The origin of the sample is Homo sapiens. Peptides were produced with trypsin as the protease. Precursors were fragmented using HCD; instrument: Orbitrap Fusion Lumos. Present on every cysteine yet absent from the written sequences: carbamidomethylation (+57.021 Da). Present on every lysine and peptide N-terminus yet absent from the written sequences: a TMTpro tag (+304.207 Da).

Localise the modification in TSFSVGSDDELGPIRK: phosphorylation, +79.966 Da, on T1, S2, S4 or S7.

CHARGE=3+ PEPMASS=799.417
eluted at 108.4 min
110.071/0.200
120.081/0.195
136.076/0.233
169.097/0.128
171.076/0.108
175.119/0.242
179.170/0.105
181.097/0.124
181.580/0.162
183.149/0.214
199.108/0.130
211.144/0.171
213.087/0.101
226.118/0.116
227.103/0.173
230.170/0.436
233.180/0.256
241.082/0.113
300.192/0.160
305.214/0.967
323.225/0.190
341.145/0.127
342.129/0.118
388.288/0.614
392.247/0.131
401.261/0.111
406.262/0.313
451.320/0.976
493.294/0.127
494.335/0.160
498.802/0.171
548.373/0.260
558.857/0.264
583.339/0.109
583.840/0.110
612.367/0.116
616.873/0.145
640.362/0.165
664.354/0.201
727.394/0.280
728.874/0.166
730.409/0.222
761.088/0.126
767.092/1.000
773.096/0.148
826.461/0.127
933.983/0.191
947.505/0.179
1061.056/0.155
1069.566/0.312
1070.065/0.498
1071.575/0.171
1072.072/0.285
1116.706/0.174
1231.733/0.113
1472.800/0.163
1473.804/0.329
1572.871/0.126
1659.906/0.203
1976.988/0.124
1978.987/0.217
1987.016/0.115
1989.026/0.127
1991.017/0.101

b4 at 727.394 and b5 at 826.461 will fit S7 but will not fit S4. Looking at b3 at 640.362, b4 at 727.394 and b5 at 826.461, the match is with S7, not with S2. S7 fits b1 at 406.262, b3 at 640.362 and b4 at 727.394; the alternative, T1, fails to. The site is S7: TSFSVGS(ph)DDELGPIRK.

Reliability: confident, 99%
Assignments: 120.081: imm(F); 305.214: intact tag; 406.262: b1; 451.320: y1; 493.294: b2; 494.335: y6++; 558.857: y7++; 612.367: a3; 640.362: b3; 727.394: b4; 826.461: b5; 1116.706: y7; 1231.733: y8; 1472.800: y11-H3PO4